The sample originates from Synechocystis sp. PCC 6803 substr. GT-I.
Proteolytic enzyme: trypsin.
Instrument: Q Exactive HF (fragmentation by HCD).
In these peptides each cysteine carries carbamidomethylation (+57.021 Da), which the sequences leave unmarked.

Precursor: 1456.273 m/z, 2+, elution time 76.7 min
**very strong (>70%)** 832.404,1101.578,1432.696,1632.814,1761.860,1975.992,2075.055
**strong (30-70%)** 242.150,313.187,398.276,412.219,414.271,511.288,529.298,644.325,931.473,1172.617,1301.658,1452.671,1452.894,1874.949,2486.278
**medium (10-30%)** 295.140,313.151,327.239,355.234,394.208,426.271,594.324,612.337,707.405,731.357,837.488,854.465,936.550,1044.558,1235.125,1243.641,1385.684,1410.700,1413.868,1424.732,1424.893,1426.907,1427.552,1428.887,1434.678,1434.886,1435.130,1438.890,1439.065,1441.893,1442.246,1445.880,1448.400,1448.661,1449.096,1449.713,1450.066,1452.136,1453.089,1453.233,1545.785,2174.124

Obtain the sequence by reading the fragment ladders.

Converting the precursor at m/z 1456.273 (2+) to neutral mass gives 2910.531 Da.

y ladder, read from the C-terminal end, beginning with water plus a proton (19.018):
y(n) 414.271: +395.253 = a gap that this step does not resolve
y(n) 529.298: +115.027 = D
y(n) 644.325: +115.027 = maybe D
y(n) 731.357: +87.032 = S
y(n) 832.404: +101.047 = T
y(n) 931.473: +99.069 = V
y(n) 1044.558: +113.085 = L/I
y(n) 1101.578: +57.020 = G
y(n) 1172.617: +71.039 = A
y(n) 1301.658: +129.041 = E
y(n) 1432.696: +131.038 = M
y(n) 1545.785: +113.089 = L/I
y(n) 1632.814: +87.029 = S
y(n) 1761.860: +129.046 = E
y(n) 1874.949: +113.089 = L/I
y(n) 1975.992: +101.043 = T
y(n) 2075.055: +99.063 = V
y(n) 2174.124: +99.069 = V
y(n) 2486.278: +312.154 = a gap that this step does not resolve
From the last y ion up to MH+: 425.26 = a gap that this step does not resolve

The b series goes from the N-terminus, and its starting value is a proton (1.007):
b(n) 242.150: +241.143 = a mass that would fit L/I + Q
b(n) 355.234: +113.084 = L/I
b(n) 426.271: +71.037 = A
b(n) 837.488: +411.217 = a gap that this step does not resolve
b(n) 936.550: +99.062 = V

Sequence with mass gaps: {241.143}LA{312.154}VVTLESLMEAGLVTS{115.027}D{395.253}. Leu and Ile weigh the same, so both are written L.

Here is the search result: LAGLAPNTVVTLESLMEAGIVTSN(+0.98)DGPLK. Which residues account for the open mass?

- LAG: calculated 241.143, observed 241.143
- PNT: calculated 312.143, observed 312.154
- N(+0.98): calculated 115.027, observed 115.027
- GPLK: calculated 395.253, observed 395.253
Total: 2910.526 Da calculated, 2910.531 Da from the precursor.

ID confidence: 99%
Ions assigned:
y19	1975.992
y20	2075.055
y14	1432.696
y8	832.404
y11	1101.578
y17	1761.860
y16	1632.814
y9	931.473
y12	1172.617
y4	414.271
y13	1301.658
y5	529.298
y6	644.325
y24	2486.278
int(AGLA)	313.187
y18	1874.949
y5-18	511.288
b3	242.150
int(PNTV)	412.219
a5	398.276
int(PNT)	313.151
y7	731.357
b9	837.488
y15	1545.785
a4	327.239
b10	936.550
b5	426.271
y21	2174.124
int(PNT-18)	295.140
b4	355.234
int(PNTVVT)	612.337
y24-17^2+	1235.125
y10	1044.558
y24^2+	1243.641